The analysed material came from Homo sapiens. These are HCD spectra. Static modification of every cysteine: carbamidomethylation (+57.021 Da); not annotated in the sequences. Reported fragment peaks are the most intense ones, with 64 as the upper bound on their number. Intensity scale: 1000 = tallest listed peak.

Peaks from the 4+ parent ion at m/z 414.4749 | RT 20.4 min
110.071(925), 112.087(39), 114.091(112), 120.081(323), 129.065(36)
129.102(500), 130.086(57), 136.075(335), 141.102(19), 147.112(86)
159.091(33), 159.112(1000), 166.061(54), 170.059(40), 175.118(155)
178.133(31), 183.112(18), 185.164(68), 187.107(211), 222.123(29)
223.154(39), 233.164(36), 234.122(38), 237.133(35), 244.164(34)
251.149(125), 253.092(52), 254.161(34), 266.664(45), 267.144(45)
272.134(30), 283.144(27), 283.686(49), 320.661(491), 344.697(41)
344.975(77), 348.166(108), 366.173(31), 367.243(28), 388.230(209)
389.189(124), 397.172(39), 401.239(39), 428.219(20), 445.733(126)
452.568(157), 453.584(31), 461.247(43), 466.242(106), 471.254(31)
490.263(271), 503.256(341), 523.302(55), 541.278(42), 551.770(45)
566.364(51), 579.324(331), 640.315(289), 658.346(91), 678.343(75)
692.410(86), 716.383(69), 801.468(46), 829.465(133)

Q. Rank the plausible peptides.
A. SVLPRPDLHHDVNR (almost certain)

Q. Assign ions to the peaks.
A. Imm-H 110.071, Imm-R-NH3 112.087, a2 159.112, y1 175.118, b2 187.107, internal-LH-CO 223.154, internal-LH 251.149, internal-HD 253.092, internal-PR 254.161, y2-NH3 272.134, y5 2+ 320.661, internal-LPR 367.243, y3 388.230, y6 2+ 389.189, y7 2+ 445.733, y11 3+ 452.568, internal-PRPD 466.242, y12 3+ 490.263, y4 503.256, y9 2+ 551.770, internal-PRPDL 579.324, y5 640.315, y11 2+ 678.343, internal-PRPDLH 716.383

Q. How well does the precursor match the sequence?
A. Theory gives m/z 414.4748; the error is then +0.3 ppm.

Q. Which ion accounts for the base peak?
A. m/z 159.112: a2, the first 2 residues (SV), charge 1+, minus CO.